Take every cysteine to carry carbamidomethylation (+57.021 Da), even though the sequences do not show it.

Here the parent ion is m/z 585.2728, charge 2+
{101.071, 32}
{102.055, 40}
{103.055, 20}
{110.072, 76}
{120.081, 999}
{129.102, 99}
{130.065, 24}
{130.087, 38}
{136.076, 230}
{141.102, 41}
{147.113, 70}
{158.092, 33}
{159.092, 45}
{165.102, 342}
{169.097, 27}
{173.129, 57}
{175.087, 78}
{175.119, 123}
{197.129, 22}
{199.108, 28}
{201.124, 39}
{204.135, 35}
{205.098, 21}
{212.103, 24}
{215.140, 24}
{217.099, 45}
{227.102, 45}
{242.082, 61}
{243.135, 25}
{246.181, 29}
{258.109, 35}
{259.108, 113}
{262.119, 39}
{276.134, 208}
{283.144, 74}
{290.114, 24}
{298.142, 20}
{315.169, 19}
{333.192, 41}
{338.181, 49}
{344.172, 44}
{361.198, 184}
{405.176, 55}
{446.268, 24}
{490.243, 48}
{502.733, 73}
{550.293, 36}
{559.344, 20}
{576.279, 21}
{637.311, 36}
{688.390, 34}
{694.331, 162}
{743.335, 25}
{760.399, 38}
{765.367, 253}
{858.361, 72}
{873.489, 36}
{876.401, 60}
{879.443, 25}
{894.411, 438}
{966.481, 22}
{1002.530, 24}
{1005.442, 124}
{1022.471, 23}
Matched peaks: {"y1": 175.12, "y2": 361.20, "y3": 490.24, "y4": 637.31, "y5": 694.33, "y6": 765.37, "y7": 894.41, "y8": 1022.47, "b2": 276.13, "b3": 405.18, "y1-NH3": 158.09, "y2-NH3": 344.17, "y7-H2O": 876.40, "y8-NH3": 1005.44, "y8-H2O²⁺": 502.73, "b2-NH3": 259.11, "GF internal": 205.10, "QE internal": 258.11, "imm. Q": 101.07, "imm. E": 102.06, "imm. F": 120.08, "imm. W": 159.09}
Assignment: FQEAGFEWR 99%
Mods: none
Formula: C55H72N14O15
Precursor mass error: +0.8 ppm
Share of listed intensity explained: 60%
Cleavages seen: 8 of 8
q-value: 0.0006
From protein: 3-isopropylmalate dehydratase (LEU1, P07264)
Position in protein: 409-417
Taxon: Saccharomyces cerevisiae
Precursor neutral mass: 1168.531 Da
Specificity: one end was not made by the enzyme
Residues the ladder does not order: none

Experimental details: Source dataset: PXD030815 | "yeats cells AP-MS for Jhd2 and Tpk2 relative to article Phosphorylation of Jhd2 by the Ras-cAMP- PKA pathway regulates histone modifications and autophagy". Species: Saccharomyces cerevisiae. Sample conditions: material: affinity-purified protein complexes from cell lysate; medium: YPD rich medium; time: grown to OD600 1.0; extract: anti-FLAG or IgG bead affinity purification, on-bead trypsin digest. Protease: trypsin. Instrument = Q Exactive HF; fragmentation = HCD.